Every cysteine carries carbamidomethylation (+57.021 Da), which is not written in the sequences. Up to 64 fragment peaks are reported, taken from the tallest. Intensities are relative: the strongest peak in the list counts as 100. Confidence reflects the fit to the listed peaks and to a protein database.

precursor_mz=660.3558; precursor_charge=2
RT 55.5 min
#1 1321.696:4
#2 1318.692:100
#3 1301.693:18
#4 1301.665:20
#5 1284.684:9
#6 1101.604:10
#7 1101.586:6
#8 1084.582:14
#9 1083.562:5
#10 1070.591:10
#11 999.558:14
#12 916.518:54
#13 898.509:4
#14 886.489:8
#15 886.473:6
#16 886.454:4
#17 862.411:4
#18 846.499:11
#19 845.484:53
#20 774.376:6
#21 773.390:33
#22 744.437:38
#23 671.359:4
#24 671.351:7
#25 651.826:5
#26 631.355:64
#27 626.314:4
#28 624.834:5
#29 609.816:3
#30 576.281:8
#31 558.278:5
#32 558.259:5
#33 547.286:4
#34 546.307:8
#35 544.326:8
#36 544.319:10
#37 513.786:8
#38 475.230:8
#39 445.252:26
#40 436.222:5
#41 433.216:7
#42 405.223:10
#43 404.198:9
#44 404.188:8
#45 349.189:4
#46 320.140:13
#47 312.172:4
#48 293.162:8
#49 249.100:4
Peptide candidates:
#1 AFGQATISVGNVR: 0.99
Mods: none | Calculated monoisotopic mass: 1318.6993 Da | Mass error: -1.7 ppm | Cleavages seen: 8 of 12 | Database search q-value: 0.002 | Protein match: Baseplate protein J-like barrel domain-containing protein (A0A6M4B7M4) | Residues: 401-413 | Measured neutral mass: 1318.697 Da | Peptide ends: one end was not made by the enzyme
Annotated peaks:
- 404.19: b4
- 445.25: y4
- 475.23: b5
- 513.79: y10-H2O^2
- 544.32: y5
- 558.26: b6-H2O
- 576.28: b6
- 624.83: y12^2
- 631.36: y6
- 671.35: b7-H2O
- 744.44: y7
- 845.48: y8
- 898.51: y9-H2O
- 916.52: y9
- 1084.58: y11-NH3
- 1101.60: y11

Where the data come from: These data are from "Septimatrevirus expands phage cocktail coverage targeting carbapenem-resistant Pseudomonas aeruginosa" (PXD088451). The proteins underwent trypsin digestion. Instrument: timsTOF HT.